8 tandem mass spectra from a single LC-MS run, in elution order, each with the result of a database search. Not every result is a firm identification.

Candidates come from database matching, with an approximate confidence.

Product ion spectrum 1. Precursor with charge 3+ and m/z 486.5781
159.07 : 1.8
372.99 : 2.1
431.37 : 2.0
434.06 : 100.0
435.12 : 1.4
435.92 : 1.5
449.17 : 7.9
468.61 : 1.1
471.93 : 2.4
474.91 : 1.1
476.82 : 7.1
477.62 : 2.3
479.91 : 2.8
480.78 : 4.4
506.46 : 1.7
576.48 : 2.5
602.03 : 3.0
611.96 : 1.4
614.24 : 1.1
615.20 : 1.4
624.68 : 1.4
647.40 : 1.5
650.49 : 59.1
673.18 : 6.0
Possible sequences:
- GTPEDVDRAVEAAK - 0.90
Bonds covered: 4 of 13
Ion assignments: 372.99 y7^2; 434.06 y12^3; 479.91 y9^2; 480.78 parent-H2O^3; 576.48 b11-H2O^2; 602.03 y11^2; 650.49 y12^2

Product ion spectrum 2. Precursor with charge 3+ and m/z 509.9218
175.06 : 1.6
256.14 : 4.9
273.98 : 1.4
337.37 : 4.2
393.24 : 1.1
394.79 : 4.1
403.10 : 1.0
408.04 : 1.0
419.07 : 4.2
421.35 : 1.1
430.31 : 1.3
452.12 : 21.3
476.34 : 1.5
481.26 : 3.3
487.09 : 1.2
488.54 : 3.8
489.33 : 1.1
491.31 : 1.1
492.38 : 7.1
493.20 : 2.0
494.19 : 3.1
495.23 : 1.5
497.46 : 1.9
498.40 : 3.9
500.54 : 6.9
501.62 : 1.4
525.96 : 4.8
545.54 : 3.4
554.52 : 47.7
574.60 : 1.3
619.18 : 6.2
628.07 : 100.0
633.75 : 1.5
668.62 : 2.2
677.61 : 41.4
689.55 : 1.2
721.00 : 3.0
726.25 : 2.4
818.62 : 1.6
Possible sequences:
- SSVFGFDDKDRVR - 0.99
Bonds covered: 6 of 12
Protein match: Major vault protein (CGI_10024475, K1QQR1)
Ion assignments: 337.37 y5^2; 394.79 y6^2; 492.38 b9^2; 525.96 y8^2; 554.52 y9^2; 628.07 y10^2 or b11^2; 677.61 y11^2 or b12^2; 721.00 y12^2

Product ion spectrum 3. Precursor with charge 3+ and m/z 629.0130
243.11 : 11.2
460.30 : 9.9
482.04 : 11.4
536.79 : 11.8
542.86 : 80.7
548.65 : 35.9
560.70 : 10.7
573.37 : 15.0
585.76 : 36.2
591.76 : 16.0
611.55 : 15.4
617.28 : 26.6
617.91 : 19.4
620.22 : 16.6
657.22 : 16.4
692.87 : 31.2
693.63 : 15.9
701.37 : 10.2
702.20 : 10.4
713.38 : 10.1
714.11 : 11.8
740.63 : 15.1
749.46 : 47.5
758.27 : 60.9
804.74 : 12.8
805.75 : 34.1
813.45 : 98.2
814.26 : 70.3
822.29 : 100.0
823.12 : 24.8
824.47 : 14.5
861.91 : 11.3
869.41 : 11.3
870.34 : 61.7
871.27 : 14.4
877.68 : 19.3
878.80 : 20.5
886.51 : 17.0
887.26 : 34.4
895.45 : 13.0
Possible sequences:
- IEQLQHQLANHLALEK - 0.99
Bonds covered: 11 of 15
Ion assignments: 243.11 b2; 460.30 y4; 548.65 y14^3; 573.37 y5; 591.76 y15^3; 657.22 b11^2; 701.37 y12^2; 713.38 b12^2; 749.46 b6; 758.27 y13^2; 805.75 b14^2; 822.29 y14^2; 824.47 y7; 870.34 b15^2; 886.51 y15^2; 895.45 y8

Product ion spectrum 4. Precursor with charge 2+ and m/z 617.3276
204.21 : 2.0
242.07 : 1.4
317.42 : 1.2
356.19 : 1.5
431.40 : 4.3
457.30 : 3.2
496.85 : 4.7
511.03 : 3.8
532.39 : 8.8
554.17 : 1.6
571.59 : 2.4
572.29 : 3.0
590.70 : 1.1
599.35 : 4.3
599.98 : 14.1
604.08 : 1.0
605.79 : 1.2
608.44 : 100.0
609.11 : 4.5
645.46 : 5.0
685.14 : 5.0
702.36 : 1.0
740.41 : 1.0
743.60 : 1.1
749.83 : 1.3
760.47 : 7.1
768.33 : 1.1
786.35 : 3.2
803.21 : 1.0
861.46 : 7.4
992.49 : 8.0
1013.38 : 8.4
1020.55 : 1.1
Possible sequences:
- QIMTDLTNIGK - 0.99
Bonds covered: 7 of 10
Ion assignments: 204.21 y2; 431.40 y4; 457.30 b4-NH3; 496.85 y9^2; 532.39 y5; 572.29 b5-NH3; 608.44 parent-H2O^2; 645.46 y6; 702.36 b6; 760.47 y7; 786.35 b7-NH3; 861.46 y8; 992.49 y9; 1013.38 b9-NH3

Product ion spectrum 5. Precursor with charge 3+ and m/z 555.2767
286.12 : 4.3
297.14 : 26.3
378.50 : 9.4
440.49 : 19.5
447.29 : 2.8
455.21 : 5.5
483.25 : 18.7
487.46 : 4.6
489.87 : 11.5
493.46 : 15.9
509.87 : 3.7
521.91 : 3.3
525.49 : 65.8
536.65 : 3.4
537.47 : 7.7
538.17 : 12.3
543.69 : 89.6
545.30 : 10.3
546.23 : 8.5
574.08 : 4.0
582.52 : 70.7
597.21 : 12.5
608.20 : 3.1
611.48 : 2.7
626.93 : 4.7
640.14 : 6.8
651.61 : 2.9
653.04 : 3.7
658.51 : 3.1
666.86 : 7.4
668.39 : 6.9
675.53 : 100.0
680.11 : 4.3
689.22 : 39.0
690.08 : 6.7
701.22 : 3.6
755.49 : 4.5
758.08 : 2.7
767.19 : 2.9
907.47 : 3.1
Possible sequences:
- EGQWNAVTEAFQKR - 0.90
Bonds covered: 7 of 13
Ion assignments: 297.14 b3-H2O; 440.49 y7^2; 483.25 b4-H2O; 489.87 y8^2; 493.46 y12^3; 525.49 y9^2; 543.69 b10^2; 582.52 y10^2; 597.21 b5-H2O; 675.53 y11^2

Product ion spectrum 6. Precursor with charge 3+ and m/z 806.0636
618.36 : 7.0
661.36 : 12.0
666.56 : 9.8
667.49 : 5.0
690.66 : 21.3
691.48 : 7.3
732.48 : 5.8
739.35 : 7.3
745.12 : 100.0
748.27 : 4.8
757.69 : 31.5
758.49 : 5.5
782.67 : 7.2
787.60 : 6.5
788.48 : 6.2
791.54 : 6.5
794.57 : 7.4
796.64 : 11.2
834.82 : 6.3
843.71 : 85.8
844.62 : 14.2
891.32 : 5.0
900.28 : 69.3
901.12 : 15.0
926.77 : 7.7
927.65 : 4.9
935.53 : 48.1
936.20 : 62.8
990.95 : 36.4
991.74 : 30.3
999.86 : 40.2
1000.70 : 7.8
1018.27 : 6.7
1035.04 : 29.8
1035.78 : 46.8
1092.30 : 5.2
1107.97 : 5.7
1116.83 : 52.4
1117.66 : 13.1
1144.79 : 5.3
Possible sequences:
- ALYAQALGDAGKFEEADREFSK - 0.99
Bonds covered: 6 of 21
Ion assignments: 618.36 b6; 666.56 y5 or y18^3; 690.66 y19^3; 745.12 y20^3; 757.69 y13^2 or b21^3; 843.71 y15^2; 900.28 y16^2; 935.53 y17^2; 999.86 y18^2; 1035.04 y19^2; 1116.83 y20^2

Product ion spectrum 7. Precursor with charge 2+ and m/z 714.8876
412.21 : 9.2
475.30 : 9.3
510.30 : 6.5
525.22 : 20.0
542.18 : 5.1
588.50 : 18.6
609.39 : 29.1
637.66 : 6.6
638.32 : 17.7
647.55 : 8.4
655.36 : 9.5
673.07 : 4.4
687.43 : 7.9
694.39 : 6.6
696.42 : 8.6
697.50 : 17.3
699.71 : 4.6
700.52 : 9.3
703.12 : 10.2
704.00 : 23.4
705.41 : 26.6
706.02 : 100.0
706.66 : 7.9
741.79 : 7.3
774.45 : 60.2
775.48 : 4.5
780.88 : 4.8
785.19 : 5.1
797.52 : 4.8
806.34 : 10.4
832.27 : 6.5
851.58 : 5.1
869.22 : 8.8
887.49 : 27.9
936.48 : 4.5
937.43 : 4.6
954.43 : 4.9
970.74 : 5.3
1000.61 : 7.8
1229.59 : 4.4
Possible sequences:
- QANDLISVLQEAK - 0.99
Bonds covered: 7 of 12
Ion assignments: 412.21 b4-NH3; 475.30 y4; 525.22 b5-NH3; 542.18 b5; 588.50 y5; 638.32 b6-NH3; 655.36 b6; 687.43 y6; 706.02 parent-H2O^2; 774.45 y7; 775.48 y7 13C; 887.49 y8; 936.48 b9-H2O; 937.43 b9-NH3; 954.43 b9; 1000.61 y9; 1229.59 y11

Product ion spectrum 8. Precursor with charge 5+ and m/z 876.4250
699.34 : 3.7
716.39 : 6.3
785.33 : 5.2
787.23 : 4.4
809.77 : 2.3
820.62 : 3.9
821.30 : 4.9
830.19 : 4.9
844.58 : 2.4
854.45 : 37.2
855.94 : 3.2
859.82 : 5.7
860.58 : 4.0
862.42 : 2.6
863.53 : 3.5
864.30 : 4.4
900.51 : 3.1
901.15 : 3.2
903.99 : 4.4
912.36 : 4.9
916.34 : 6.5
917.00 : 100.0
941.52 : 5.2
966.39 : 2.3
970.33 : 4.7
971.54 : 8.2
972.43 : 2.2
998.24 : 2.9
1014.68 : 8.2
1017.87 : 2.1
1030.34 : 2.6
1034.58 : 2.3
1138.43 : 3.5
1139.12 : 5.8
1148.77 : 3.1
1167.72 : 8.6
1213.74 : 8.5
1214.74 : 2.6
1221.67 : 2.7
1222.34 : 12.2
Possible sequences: no confident match

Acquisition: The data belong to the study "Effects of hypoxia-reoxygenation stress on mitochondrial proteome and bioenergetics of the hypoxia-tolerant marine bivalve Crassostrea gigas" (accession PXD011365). The sample was prepared from Magallana gigas. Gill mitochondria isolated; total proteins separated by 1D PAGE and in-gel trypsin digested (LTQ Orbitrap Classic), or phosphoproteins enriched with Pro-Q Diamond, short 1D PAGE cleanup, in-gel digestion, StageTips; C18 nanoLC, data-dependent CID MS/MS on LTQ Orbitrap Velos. Recorded for this sample: material: gill mitochondria. Protease used: trypsin. The spectra were recorded with CID fragmentation. Expect fragment mass errors of up to 0.5 m/z.